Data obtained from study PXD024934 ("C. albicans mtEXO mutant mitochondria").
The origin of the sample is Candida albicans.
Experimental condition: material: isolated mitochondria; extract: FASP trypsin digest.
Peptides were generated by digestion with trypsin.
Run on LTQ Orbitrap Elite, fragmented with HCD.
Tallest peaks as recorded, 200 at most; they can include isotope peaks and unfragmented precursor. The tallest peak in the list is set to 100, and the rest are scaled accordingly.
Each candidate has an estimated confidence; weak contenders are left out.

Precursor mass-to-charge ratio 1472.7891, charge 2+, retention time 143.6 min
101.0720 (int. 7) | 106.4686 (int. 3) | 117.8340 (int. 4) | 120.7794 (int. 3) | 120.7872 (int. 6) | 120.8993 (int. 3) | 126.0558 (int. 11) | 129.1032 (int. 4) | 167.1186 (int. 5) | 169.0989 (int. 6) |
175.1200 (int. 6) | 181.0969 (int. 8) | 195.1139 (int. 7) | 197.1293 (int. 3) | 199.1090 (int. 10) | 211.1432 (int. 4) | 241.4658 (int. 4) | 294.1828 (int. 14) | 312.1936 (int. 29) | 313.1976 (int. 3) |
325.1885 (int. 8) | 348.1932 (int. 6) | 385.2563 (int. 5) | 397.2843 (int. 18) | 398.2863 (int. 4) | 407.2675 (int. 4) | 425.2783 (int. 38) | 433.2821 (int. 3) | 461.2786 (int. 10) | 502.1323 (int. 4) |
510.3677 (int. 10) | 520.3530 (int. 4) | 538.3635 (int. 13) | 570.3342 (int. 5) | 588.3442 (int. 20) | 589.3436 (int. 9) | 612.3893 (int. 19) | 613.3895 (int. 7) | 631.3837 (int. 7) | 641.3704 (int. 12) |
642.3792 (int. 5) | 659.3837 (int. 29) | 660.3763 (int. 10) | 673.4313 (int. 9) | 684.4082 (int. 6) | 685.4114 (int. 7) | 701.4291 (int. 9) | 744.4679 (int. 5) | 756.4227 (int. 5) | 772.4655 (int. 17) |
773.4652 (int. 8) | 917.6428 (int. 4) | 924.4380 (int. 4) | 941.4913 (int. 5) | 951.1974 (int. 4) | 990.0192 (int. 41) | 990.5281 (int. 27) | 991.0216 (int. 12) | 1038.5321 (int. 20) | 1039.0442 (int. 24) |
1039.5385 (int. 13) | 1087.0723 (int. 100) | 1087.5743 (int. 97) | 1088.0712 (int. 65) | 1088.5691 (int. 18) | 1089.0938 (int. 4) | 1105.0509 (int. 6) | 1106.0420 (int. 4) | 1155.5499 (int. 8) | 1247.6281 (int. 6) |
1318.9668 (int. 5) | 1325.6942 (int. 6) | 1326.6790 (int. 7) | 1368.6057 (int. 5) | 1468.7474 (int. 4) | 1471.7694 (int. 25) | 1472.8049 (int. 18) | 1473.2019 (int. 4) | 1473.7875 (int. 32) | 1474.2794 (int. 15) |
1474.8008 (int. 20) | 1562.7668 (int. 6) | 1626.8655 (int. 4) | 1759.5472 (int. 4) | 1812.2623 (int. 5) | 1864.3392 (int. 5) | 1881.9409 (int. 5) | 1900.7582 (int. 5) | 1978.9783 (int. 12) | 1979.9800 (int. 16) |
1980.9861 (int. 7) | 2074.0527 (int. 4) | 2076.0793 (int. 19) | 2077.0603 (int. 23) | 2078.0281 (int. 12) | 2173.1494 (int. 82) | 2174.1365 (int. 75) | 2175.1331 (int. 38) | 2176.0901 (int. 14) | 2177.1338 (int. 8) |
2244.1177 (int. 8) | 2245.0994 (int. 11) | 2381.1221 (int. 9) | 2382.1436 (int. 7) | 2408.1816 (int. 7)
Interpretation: IPTLLYAPPPPSASTIGLGNEQDLNPLR (prob. 90%)
Chemical formula: C133H214N34O41
Calculated monoisotopic mass: 2943.5706 Da
Backbone bonds with an ion: 14 of 27
Precursor neutral mass: 2943.564 Da
Stretches of unproven order: I1-P2, P11-A13, S14-I16, G17-D23, L24-N25, P26-L27
What each peak is:
1087.0723 → y21++
1087.5743 → y21++ isotope
2173.1494 → y21
2174.1365 → y21 isotope
1088.0712 → y21++ 2nd isotope
990.0192 → y19++
2175.1331 → y21 2nd isotope
425.2783 → b4
659.3837 → internal-PTLLYA
312.1936 → b3
990.5281 → y19++ isotope
1038.5321 → y20++
588.3442 → internal-PTLLY
612.3893 → y5
2076.0793 → y20
1088.5691 → y21++ 3rd isotope
397.2843 → a4
1472.8049 → precursor++
772.4655 → b7
294.1828 → b3-H2O
538.3635 → b5
991.0216 → y19++ 2nd isotope
510.3677 → a5
199.1090 → internal-PT
461.2786 → internal-LLYA
589.3436 → internal-PTLLY isotope
701.4291 → b6
673.4313 → a6
325.1885 → internal-LNP
773.4652 → b7 isotope
181.0969 → internal-PT-H2O
613.3895 → y5 isotope
195.1139 → internal-PP
101.0720 → imm Q
175.1200 → y1
1325.6942 → y12
169.0989 → internal-AP
348.1932 → internal-LYA
941.4913 → y18++
385.2563 → y3
744.4679 → a7
167.1186 → internal-PP-CO
520.3530 → b5-H2O
407.2675 → b4-H2O
1626.8655 → y15
211.1432 → b2
398.2863 → a4 isotope
313.1976 → b3 isotope